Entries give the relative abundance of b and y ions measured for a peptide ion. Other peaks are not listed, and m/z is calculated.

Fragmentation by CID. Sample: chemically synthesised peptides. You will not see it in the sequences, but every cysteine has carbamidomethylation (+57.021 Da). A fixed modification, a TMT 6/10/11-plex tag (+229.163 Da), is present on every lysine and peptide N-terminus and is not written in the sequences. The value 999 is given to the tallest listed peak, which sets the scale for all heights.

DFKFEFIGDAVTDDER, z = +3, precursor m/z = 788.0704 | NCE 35
304.162	260 <y2>
345.197	100 <b1>
367.669	10 <y6^2+>
419.188	100 <y3>
425.265	30 <b3^2+>
460.701	10 <y8^2+>
489.212	50 <y9^2+>
492.266	20 <b2>
498.800	60 <b4^2+>
534.215	30 <y4>
545.754	30 <y10^2+>
563.321	230 <b5^2+>
619.288	10 <y11^2+>
635.263	70 <y5>
636.855	290 <b6^2+>
683.810	20 <y12^2+>
693.397	320 <b7^2+>
721.908	110 <b8^2+>
734.332	120 <y6>
757.344	50 <y13^2+>
779.421	500 <b9^2+>
805.369	290 <y7>
814.940	260 <b10^2+>
849.523	30 <b3>
864.474	190 <b11^2+>
914.998	40 <b12^2+>
920.396	50 <y8>
935.973	20 <y14^2+>
972.511	360 <b13^2+>
977.417	230 <y9>
996.592	10 <b4>
1009.507	90 <y15^2+>
1030.025	999 <b14^2+>
1090.501	70 <y10>
1094.546	190 <b15^2+>
1125.635	30 <b5>
1237.570	80 <y11>
1272.703	30 <b6>
1385.787	20 <b7>
1513.681	10 <y13>

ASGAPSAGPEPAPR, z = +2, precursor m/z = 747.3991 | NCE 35
272.172	60 <y2>
301.207	150 <b1>
343.209	10 <y3>
388.239	140 <b2>
440.262	999 <y4>
441.227	180 <y9^2+>
445.261	330 <b3>
489.754	40 <y10^2+>
516.298	569 <b4>
613.351	20 <b5>
666.357	70 <y6>
700.383	140 <b6>
723.378	160 <y7>
771.420	170 <b7>
794.416	70 <y8>
828.441	190 <b8>
881.448	50 <y9>
925.494	20 <b9>
978.500	769 <y10>
1049.537	80 <y11>
1054.537	819 <b10>
1106.559	170 <y12>
1151.589	10 <b11>
1193.591	320 <y13>
1222.627	120 <b12>
1319.679	30 <b13>

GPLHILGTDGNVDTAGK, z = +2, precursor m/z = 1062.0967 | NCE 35
376.276	60 <y1>
384.244	20 <b2>
433.297	100 <y2>
497.328	150 <b3>
504.334	70 <y3>
605.382	629 <y4>
634.387	509 <b4>
720.409	130 <y5>
745.407	10 <y13^2+>
747.471	450 <b5>
759.909	10 <b13^2+>
819.477	70 <y6>
860.556	370 <b6>
917.577	90 <b7>
919.004	50 <y16^2+>
933.520	20 <y7>
990.542	999 <y8>
1018.625	80 <b8>
1105.569	140 <y9>
1133.652	749 <b9>
1190.673	10 <b10>
1206.616	100 <y10>
1263.638	490 <y11>
1304.716	70 <b11>
1376.722	390 <y12>
1403.784	80 <b12>
1489.806	160 <y13>
1518.811	440 <b13>
1619.859	20 <b14>
1626.865	90 <y14>
1690.896	30 <b15>
1747.918	50 <b16>
1837.002	10 <y16>

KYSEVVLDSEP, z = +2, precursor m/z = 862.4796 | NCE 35
533.321	60 <b5^2+>
582.855	130 <b6^2+>
587.428	30 <b1>
639.397	100 <b7^2+>
659.325	10 <y6>
696.911	529 <b8^2+>
740.427	150 <b9^2+>
750.491	10 <b2>
804.948	999 <b10^2+>
837.523	10 <b3>
887.436	10 <y8>
966.566	20 <b4>
1065.635	30 <b5>
1137.531	30 <y10>
1164.703	60 <b6>
1277.787	20 <b7>
1392.814	10 <b8>

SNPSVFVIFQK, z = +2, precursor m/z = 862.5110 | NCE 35
317.202	170 <b1>
376.276	509 <y1>
431.245	549 <b2>
432.281	120 <y5^2+>
504.334	320 <y2>
505.815	10 <y6^2+>
528.298	50 <b3>
598.866	30 <y8^2+>
615.330	250 <b4>
647.392	30 <y9^2+>
651.403	999 <y3>
704.414	20 <y10^2+>
714.398	789 <b5>
764.487	719 <y4>
960.535	649 <b7>
1010.624	819 <y6>
1073.619	659 <b8>
1109.692	170 <y7>
1196.724	110 <y8>
1220.688	220 <b9>
1293.777	979 <y9>
1348.746	200 <b10>
1407.820	210 <y10>